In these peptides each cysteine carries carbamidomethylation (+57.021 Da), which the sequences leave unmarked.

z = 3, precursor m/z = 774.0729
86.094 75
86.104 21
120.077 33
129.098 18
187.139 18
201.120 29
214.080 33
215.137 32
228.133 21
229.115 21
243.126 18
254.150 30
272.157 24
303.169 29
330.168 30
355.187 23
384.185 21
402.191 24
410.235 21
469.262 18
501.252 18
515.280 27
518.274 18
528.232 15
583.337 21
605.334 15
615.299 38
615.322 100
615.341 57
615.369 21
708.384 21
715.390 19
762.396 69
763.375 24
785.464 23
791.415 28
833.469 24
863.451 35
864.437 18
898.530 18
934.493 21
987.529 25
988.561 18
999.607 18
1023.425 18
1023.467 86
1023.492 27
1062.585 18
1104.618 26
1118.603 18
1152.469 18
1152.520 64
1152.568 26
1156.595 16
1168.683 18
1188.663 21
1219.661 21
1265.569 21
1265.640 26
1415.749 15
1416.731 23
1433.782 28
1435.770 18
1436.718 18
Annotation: 86.09 [immonium L/I], 214.08 [b_3-H2O], 228.13 [internal GVA], 384.19 [b_5-H2O], 402.19 [b_5], 515.28 [b_6], 518.27 [y_5], 615.32 [y_6], 715.39 [b_8], 762.40 [y_7], 863.45 [y_8], 1023.47 [y_9], 1152.52 [y_10], 1168.68 [b_13], 1265.57 [y_11]
Proposed peptide: SSGVALSIAVGLLECTFPNTGAR
Probability correct: 90%
Could also be: none
Theoretical neutral mass: 2319.1893 Da
Error: +3.3 ppm
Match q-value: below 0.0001
Protein match: Protein transport protein Sec23A (SEC23A, Q15436)
Residues: 263-285
Organism: Homo sapiens

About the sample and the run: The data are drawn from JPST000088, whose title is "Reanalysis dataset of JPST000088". The sample is from Homo sapiens. Cleaved with trypsin. Acquired on TripleTOF 5600.